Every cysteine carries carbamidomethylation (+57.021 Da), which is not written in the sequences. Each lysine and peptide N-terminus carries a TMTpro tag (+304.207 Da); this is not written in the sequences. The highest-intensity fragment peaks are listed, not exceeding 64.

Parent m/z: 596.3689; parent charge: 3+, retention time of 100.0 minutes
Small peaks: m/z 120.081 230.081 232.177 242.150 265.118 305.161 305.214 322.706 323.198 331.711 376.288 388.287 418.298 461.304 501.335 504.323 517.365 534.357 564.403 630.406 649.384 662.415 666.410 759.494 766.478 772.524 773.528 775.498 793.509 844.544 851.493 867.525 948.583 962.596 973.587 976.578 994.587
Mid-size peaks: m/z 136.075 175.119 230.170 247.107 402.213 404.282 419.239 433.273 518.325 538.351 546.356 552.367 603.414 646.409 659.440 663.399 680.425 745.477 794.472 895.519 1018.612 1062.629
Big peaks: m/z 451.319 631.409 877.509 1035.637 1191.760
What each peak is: 451.319 -> y1 | 552.367 -> y2 | 680.425 -> y3 | 793.509 -> y4 | 404.282 -> b1 | 461.304 -> b2 | 518.325 -> b3 | 631.409 -> b4 | 794.472 -> b5 | 895.519 -> b6 | 994.587 -> b7 | 534.357 -> y2-H2O | 662.415 -> y3-H2O | 663.399 -> y3-NH3 | 331.711 -> y3-H2O 2+ | 775.498 -> y4-H2O | 877.509 -> b6-H2O | 976.578 -> b7-H2O | 376.288 -> a1 | 603.414 -> a4 | 766.478 -> a5 | 867.525 -> a6 | 242.150 -> int(LQ) | 247.107 -> int(YT-H2O) | 265.118 -> int(YT) | 136.075 -> imm Y | 305.214 -> whole tag
Call: VGGIYTVLQTK
ID confidence: 0.99
Chemical formula: C70[13C]14H141N15[15N]4O22 | Theoretical neutral mass: 1786.0850 Da | Mass error: -0.1 ppm | Protein's organism: Mus musculus | Precursor neutral mass: 1786.085 Da | Order taken from the database: none

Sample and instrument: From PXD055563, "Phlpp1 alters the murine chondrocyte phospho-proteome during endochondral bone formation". The sample was taken from Mus musculus. Recorded for this sample: material: chondrocytes; extract: total protein (unenriched); fraction: 09. Enzyme used for proteolysis: trypsin. What were the spectra measured on? Orbitrap Fusion Lumos.